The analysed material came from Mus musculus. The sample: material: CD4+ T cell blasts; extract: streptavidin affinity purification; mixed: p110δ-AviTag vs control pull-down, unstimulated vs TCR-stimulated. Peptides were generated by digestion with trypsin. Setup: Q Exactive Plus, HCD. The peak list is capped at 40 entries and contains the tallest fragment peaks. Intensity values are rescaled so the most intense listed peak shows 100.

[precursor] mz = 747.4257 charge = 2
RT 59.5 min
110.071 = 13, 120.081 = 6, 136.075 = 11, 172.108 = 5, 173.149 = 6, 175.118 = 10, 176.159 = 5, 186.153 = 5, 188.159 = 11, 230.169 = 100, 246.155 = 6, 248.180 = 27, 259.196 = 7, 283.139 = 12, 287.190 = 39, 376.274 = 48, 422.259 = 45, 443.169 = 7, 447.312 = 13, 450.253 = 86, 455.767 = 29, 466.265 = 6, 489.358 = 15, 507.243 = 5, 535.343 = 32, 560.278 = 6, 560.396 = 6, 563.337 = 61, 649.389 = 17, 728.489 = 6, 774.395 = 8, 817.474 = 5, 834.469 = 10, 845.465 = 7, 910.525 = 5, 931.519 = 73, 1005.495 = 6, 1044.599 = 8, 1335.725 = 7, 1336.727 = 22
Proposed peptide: (+229.16)-GYLPGQC(+57.02)LK(+229.16)
Confidence in the match: confident
Calculated monoisotopic mass: 1492.8478 Da
Error: -7.3 ppm
Backbone bonds with an ion: 7 of 8
Protein: Semaphorin-4D (Sema4d, O09126)
Protein positions: 757-765
Neutral mass: 1492.837 Da
Order taken from the database: G5-Q6
Peak labels:
376.274	y1
489.358	y2
649.389	y3
834.469	y5
931.519	y6
466.265	y6++
1044.599	y7
287.190	b1
450.253	b2
563.337	b3
845.465	b6
1005.495	b7
259.196	a1
422.259	a2
535.343	a3
817.474	a6
283.139	PGQ internal
443.169	PGQC(+57.02) internal
136.075	immonium Y
230.169	cleaved tag